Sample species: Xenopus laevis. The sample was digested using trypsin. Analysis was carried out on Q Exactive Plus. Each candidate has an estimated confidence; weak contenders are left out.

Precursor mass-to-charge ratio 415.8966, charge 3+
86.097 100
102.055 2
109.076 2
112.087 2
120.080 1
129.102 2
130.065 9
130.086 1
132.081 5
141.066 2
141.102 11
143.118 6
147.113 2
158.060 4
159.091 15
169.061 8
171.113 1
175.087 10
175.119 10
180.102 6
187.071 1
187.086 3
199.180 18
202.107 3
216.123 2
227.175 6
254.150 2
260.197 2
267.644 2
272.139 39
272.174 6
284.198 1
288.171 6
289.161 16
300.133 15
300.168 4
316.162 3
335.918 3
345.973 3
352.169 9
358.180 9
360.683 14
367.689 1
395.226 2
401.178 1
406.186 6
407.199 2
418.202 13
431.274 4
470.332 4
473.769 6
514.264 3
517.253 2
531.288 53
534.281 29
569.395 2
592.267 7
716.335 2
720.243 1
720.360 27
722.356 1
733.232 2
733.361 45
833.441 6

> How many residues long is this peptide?
Residues: 10.

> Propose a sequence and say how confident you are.
EGLLLWCQRK, 99%

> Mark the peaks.
  86.097 imm(L/I)
  102.055 a1
  112.087 imm(R-17)
  129.102 y1-18
  130.086 y1-17
  147.113 y1
  159.091 imm(W)
  169.061 b2-18
  187.071 b2
  267.644 y4^2
  284.198 internal GLL
  352.169 y5-17^2
  360.683 y5^2
  395.226 b4-18
  431.274 y3
  473.769 y7^2
  517.253 y4-17
  534.281 y4
  720.360 y5
  833.441 y6

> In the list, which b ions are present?
b2.